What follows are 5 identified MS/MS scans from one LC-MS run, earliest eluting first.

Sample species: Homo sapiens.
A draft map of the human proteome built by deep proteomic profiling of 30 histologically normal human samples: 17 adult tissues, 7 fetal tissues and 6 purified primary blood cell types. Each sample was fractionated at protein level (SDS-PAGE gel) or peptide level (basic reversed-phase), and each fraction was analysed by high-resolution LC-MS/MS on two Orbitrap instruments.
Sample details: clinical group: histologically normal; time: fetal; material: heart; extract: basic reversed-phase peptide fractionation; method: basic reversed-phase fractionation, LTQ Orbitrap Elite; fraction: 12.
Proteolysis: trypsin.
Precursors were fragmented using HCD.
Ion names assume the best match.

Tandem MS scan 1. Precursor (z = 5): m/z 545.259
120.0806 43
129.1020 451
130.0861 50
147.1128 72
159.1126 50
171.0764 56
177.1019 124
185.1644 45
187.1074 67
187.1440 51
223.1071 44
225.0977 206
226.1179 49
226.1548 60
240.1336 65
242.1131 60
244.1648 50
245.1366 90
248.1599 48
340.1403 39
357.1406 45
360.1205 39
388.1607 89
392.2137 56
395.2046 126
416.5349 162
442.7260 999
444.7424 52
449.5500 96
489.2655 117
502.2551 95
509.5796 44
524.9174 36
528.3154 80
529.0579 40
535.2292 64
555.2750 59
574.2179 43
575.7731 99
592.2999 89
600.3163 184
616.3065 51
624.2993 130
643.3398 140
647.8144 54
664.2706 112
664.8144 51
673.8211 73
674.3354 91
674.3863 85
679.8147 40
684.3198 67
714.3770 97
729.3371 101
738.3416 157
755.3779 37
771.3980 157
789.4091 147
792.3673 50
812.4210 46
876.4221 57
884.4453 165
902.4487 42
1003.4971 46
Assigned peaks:
m/z 147.1128: y1
m/z 248.1599: y2
m/z 392.2137: y4
m/z 489.2655: y5
m/z 245.1366: y5 2+
m/z 674.3863: y7
m/z 789.4091: y8
m/z 395.2046: y8 2+
m/z 444.7424: y9 2+
m/z 1003.4971: y10
m/z 502.2551: y10 2+
m/z 575.7731: y11 2+
m/z 624.2993: y12 2+
m/z 416.5349: y12 3+
m/z 225.0977: b2
m/z 388.1607: b3
m/z 535.2292: b4
m/z 664.2706: b5
m/z 792.3673: b6
m/z 616.3065: b10 2+
m/z 673.8211: b11 2+
m/z 449.5500: b11 3+
m/z 738.3416: b12 2+
m/z 524.9174: b13 3+
m/z 129.1020: y1-H2O
m/z 130.0861: y1-NH3
m/z 771.3980: y8-H2O
m/z 592.2999: y12-CH4SO 2+
m/z 679.8147: y13-H2O 2+
m/z 664.8144: b11-H2O 2+
m/z 729.3371: b12-H2O 2+
m/z 226.1548: internal KP
m/z 242.1131: internal PGS
m/z 360.1205: internal PM[Oxidation]D
m/z 555.2750: internal PKVDD
m/z 574.2179: internal PM[Oxidation]DVD
m/z 684.3198: internal PKVDDE
m/z 120.0806: imm(F)
Proposed peptides:
1. HSYFEKPKVDDEPM[Oxidation]DVDKGPGSTK (99%)
Formula: C118H180N30O42S; Intensity explained: 56%; Precursor neutral mass: 2721.259 Da

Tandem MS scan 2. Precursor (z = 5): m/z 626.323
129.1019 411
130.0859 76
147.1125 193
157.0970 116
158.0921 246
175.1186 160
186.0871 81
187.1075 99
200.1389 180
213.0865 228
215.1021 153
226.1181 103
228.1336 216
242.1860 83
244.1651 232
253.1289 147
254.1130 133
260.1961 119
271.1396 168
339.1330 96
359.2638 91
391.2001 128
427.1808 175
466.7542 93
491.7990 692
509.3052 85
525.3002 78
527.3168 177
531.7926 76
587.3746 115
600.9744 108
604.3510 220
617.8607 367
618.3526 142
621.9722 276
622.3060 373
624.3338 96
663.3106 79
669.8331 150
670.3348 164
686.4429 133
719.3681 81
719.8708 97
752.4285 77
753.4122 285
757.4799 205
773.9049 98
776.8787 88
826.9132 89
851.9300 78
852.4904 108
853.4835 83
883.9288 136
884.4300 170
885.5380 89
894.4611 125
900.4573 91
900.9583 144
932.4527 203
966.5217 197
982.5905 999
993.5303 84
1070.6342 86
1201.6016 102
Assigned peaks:
m/z 147.1125: y1
m/z 244.1651: y2
m/z 391.2001: y3
m/z 466.7542: y7 2+
m/z 1201.6016: y10
m/z 669.8331: y11 2+
m/z 719.3681: y12 2+
m/z 776.8787: y13 2+
m/z 883.9288: y15 2+
m/z 932.4527: y16 2+
m/z 621.9722: y16 3+
m/z 215.1021: b2
m/z 527.3168: b5
m/z 753.4122: b7
m/z 966.5217: b9
m/z 129.1019: y1-H2O
m/z 130.0859: y1-NH3
m/z 851.9300: y15-CH4SO 2+
m/z 900.4573: y16-CH4SO 2+
m/z 509.3052: b5-H2O
m/z 531.7926: b10-NH3 2+
m/z 624.3338: b12-NH3 2+
m/z 187.1075: a2
m/z 427.1808: internal PDVD
m/z 663.3106: internal PDVDVH
m/z 622.3060: y16 3+ 13C
m/z 670.3348: y11 2+ 13C
m/z 719.8708: y12 2+ 13C
m/z 884.4300: y15 2+ 13C
m/z 900.9583: y16-CH4SO 2+ 13C
Proposed peptides:
1. VDIKAPEVNLNAPDVDVHGPDWNLKM[Oxidation]PK (99%)
Formula: C139H219N37O43S; Intensity explained: 44%; Precursor neutral mass: 3126.579 Da

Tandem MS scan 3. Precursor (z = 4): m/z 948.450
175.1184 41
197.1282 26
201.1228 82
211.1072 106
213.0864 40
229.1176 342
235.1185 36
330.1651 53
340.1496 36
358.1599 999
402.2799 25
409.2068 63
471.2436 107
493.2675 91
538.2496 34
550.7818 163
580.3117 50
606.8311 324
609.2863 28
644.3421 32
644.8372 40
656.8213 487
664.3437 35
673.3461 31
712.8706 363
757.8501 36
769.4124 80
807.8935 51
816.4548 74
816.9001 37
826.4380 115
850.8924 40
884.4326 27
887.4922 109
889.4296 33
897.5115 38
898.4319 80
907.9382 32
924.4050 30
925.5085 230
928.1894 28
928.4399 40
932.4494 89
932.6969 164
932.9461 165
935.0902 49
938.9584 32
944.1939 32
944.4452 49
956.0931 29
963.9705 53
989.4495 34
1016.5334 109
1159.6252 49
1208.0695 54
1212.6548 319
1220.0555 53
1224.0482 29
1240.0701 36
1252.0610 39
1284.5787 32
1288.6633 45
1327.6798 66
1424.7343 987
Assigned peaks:
m/z 175.1184: y1
m/z 493.2675: y9 2+
m/z 550.7818: y10 2+
m/z 656.8213: y12 2+
m/z 757.8501: y14 2+
m/z 850.8924: y15 2+
m/z 963.9705: y17 2+
m/z 1252.0610: y22 2+
m/z 956.0931: y25 3+
m/z 826.4380: b7
m/z 925.5085: b8
m/z 1159.6252: b10
m/z 580.3117: b10 2+
m/z 1288.6633: b11
m/z 644.8372: b11 2+
m/z 673.3461: b12 2+
m/z 989.4495: b17 2+
m/z 1240.0701: b21 2+
m/z 898.4319: y16-H2O 2+
m/z 1220.0555: y22-CH4SO 2+
m/z 1327.6798: b12-H2O
m/z 664.3437: b12-H2O 2+
m/z 1424.7343: b13-H2O
m/z 712.8706: b13-H2O 2+
m/z 924.4050: b16-NH3 2+
m/z 897.5115: a8
m/z 932.4494: prec-CH4SO 4+
m/z 944.1939: prec-NH3 4+
m/z 197.1282: internal VP
m/z 201.1228: internal IS
m/z 213.0864: internal DP
m/z 229.1176: internal LD
m/z 235.1185: internal PH
m/z 932.6969: prec-CH4SO 4+ 13C
m/z 932.9461: prec-CH4SO 4+ 13C2
m/z 944.4452: prec-NH3 4+ 13C
Proposed peptides:
1. ALDRLQEVPHEGPM[Oxidation]C[Carbamidomethyl]DLLWSDPDDRGGWGISPR (90%)
Formula: C163H248N48O53S2; Intensity explained: 59%; Precursor neutral mass: 3789.771 Da

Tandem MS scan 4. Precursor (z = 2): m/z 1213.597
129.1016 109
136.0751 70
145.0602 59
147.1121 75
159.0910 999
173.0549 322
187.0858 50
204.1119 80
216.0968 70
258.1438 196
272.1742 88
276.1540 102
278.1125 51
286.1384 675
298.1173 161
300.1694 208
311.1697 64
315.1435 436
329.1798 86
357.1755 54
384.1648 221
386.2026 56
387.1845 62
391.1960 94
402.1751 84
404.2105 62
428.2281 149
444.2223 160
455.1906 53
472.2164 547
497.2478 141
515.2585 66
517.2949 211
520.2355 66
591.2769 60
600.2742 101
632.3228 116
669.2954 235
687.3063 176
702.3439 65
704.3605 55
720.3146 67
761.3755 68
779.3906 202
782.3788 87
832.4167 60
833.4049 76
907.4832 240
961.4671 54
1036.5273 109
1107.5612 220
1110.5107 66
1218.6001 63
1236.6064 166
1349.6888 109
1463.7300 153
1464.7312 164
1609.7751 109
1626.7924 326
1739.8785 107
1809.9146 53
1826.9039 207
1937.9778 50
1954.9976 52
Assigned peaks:
m/z 147.1121: y1
m/z 276.1540: y2
m/z 404.2105: y3
m/z 517.2949: y4
m/z 632.3228: y5
m/z 779.3906: y6
m/z 907.4832: y7
m/z 1036.5273: y8
m/z 1107.5612: y9
m/z 1236.6064: y10
m/z 1349.6888: y11
m/z 1463.7300: y12
m/z 1626.7924: y13
m/z 1739.8785: y14
m/z 1826.9039: y15
m/z 173.0549: b1
m/z 286.1384: b2
m/z 472.2164: b3
m/z 600.2742: b4
m/z 687.3063: b5
m/z 129.1016: y1-H2O
m/z 386.2026: y3-H2O
m/z 387.1845: y3-NH3
m/z 761.3755: y6-H2O
m/z 1218.6001: y10-H2O
m/z 1609.7751: y13-NH3
m/z 669.2954: b5-H2O
m/z 782.3788: b6-H2O
m/z 145.0602: a1
m/z 258.1438: a2
m/z 444.2223: a3
m/z 216.0968: internal QS
m/z 272.1742: internal LW-CO
m/z 278.1125: internal YN
m/z 300.1694: internal LW
m/z 311.1697: internal QSI-H2O
m/z 315.1435: internal WQ
m/z 329.1798: internal QSI
m/z 357.1755: internal NLE
m/z 384.1648: internal WQS-H2O
m/z 391.1960: internal IYN
m/z 402.1751: internal WQS
m/z 428.2281: internal LWQ
m/z 515.2585: internal LWQS
m/z 520.2355: internal YNLE
m/z 136.0751: imm(Y)
m/z 159.0910: imm(W)
m/z 1464.7312: y12 13C
Proposed peptides:
1. [Carbamyl]-ELWQSIYNLEAEKFDLQEK (99%)
Formula: C110H164N26O36; Intensity explained: 88%; Precursor neutral mass: 2425.179 Da

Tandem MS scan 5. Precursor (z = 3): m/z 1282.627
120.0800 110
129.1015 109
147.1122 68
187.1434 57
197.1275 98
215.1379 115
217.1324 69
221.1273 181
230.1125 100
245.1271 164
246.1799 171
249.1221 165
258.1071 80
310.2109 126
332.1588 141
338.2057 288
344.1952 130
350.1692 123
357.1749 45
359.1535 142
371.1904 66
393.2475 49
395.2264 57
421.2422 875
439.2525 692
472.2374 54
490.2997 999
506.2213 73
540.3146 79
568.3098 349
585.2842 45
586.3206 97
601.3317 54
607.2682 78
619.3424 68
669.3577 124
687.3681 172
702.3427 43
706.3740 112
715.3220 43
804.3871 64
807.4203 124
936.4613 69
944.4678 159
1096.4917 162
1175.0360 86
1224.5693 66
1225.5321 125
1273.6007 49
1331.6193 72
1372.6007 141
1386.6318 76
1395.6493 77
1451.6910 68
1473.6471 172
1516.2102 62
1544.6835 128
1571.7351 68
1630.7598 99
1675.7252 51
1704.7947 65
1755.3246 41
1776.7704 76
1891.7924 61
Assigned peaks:
m/z 147.1122: y1
m/z 246.1799: y2
m/z 393.2475: y3
m/z 197.1275: y3 2+
m/z 490.2997: y4
m/z 619.3424: y5
m/z 706.3740: y6
m/z 807.4203: y7
m/z 936.4613: y8
m/z 1096.4917: y9
m/z 1225.5321: y10
m/z 1372.6007: y11
m/z 1473.6471: y12
m/z 1544.6835: y13
m/z 1675.7252: y14
m/z 1776.7704: y15
m/z 1891.7924: y16
m/z 1273.6007: y22 2+
m/z 1451.6910: y25 2+
m/z 1516.2102: y26 2+
m/z 1630.7598: y28 2+
m/z 338.2057: b3
m/z 439.2525: b4
m/z 586.3206: b5
m/z 687.3681: b6
m/z 944.4678: b8
m/z 129.1015: y1-H2O
m/z 601.3317: y5-H2O
m/z 1386.6318: y24-NH3 2+
m/z 1571.7351: y27-NH3 2+
m/z 421.2422: b4-H2O
m/z 568.3098: b5-H2O
m/z 669.3577: b6-H2O
m/z 310.2109: a3
m/z 187.1434: internal IT-CO
m/z 215.1379: internal IT
m/z 217.1324: internal PF-CO
m/z 221.1273: internal TF-CO
m/z 230.1125: internal TQ
m/z 245.1271: internal PF
m/z 249.1221: internal TF
m/z 258.1071: internal QE
m/z 332.1588: internal TFT-H2O
m/z 344.1952: internal PFV
m/z 350.1692: internal TFT
m/z 357.1749: internal LQD
m/z 359.1535: internal TQE
m/z 371.1904: internal QEL
m/z 472.2374: internal TQEL
m/z 506.2213: internal FTQE
m/z 120.0800: imm(F)
Proposed peptides:
1. [Gln->pyro-Glu]-QLITFTQELQDVVAKEKDTMATFEC[Carbamidomethyl]ETSEPFVK (99%)
Formula: C170H265N39O58S2; Intensity explained: 91%; Precursor neutral mass: 3844.859 Da